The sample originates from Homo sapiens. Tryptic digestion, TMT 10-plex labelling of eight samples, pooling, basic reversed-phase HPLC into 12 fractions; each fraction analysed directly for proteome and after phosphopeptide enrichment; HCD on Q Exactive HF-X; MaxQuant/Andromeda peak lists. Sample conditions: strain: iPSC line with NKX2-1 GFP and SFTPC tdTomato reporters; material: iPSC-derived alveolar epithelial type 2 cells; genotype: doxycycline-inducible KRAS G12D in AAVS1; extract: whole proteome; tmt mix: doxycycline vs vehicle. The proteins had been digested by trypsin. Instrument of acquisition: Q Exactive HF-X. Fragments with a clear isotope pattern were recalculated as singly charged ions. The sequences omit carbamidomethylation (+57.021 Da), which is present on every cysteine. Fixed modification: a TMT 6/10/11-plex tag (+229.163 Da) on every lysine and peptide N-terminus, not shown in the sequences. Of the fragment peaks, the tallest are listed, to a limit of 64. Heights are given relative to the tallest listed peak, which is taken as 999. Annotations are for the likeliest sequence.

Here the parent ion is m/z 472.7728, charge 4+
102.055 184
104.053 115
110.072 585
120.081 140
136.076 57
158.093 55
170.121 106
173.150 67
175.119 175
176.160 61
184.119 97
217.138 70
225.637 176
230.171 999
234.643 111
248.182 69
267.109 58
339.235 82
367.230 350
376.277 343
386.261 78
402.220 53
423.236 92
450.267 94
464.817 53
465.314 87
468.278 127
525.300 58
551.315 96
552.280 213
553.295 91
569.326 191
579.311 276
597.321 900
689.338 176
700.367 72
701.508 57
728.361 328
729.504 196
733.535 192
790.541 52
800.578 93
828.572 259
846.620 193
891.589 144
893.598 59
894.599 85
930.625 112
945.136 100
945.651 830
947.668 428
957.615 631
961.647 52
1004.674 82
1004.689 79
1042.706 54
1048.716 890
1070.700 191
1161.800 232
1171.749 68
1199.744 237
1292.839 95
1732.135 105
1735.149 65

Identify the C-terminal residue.
Arginine, symbol R.

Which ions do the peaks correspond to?
175.119 -> y1 +R, 423.236 -> y3 +TF, 552.280 -> y4 +E, 689.338 -> y5 +H, 729.504 -> b3 +AKA, 828.572 -> b4 +V, 957.615 -> b5 +E, 1070.700 -> b6 +L, 1199.744 -> b7 +E, 158.093 -> y1-NH3, 701.508 -> a3, 800.578 -> a4, 1042.706 -> a6, 1171.749 -> a7, 102.055 -> immonium E, 110.072 -> immonium H, 120.081 -> immonium F, 230.171 -> tag ion

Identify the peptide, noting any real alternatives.
AKAVELEHETFR (0.99)

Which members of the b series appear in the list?
b3, b4, b5, b6 and b7.

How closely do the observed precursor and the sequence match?
The deviation from the calculated m/z of 472.7728 is +0.1 ppm.